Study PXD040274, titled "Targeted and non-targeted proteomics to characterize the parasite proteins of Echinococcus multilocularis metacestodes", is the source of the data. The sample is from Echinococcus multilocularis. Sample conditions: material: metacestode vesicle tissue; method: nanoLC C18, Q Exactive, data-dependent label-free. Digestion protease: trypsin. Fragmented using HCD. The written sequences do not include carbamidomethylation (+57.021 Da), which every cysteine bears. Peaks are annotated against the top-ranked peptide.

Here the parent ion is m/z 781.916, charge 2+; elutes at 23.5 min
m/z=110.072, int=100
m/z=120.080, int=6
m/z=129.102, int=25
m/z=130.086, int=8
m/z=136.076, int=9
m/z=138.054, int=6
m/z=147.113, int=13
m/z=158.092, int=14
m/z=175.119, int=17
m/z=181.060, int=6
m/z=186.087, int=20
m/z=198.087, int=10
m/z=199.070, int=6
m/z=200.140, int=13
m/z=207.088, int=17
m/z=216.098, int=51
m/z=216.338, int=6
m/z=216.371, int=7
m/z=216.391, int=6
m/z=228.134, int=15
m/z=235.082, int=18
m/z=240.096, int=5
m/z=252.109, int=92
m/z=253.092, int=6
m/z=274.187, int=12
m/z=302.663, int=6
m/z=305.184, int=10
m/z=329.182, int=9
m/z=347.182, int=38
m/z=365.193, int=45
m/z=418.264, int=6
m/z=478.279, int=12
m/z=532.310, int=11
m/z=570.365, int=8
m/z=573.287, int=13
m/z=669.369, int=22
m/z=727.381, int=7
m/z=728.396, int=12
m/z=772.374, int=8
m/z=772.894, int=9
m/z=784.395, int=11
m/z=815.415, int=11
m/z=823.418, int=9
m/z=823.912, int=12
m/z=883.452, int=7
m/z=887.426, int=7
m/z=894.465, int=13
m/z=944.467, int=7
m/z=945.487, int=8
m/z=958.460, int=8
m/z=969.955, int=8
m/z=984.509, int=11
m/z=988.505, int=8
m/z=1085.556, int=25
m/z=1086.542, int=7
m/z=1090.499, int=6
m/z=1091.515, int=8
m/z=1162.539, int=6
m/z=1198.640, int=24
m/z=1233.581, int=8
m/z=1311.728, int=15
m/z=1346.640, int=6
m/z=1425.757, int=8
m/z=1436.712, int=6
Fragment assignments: 147.113 y1 | 305.184 y3 | 418.264 y4 | 532.310 y5 | 669.369 y6 | 784.395 y7 | 883.452 y8 | 984.509 y9 | 1085.556 y10 | 1198.640 y11 | 1311.728 y12 | 1425.757 y13 | 252.109 b2 | 365.193 b3 | 478.279 b4 | 894.465 b8 | 573.287 b10++ | 129.102 y1-H2O | 130.086 y1-NH3 | 235.082 b2-NH3 | 347.182 b3-H2O | 200.140 int NI-CO | 228.134 int NI | 253.092 int DH | 110.072 immonium H
Call: HNIITTVDHNLGTK - almost certain, 99%
Modified residues: none
Elemental formula: C67H111N21O22
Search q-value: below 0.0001
Taxon: Echinococcus multilocularis
Observed mass: 1561.817 Da
Residues whose order the peaks leave open: G12-T13